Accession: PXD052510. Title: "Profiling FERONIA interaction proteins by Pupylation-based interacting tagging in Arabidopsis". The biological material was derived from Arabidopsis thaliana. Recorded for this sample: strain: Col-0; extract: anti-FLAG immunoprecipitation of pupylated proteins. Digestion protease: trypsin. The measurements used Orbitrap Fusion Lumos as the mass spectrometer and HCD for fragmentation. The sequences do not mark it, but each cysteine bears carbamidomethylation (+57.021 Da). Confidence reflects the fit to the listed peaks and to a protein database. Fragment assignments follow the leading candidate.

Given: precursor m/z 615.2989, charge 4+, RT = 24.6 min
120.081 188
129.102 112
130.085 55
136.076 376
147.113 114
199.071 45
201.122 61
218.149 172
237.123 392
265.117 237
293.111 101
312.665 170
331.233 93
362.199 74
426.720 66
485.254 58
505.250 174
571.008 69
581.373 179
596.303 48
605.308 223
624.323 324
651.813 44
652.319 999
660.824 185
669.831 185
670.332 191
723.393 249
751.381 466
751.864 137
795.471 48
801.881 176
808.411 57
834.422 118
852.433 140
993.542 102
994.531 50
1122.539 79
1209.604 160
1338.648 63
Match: no reliable match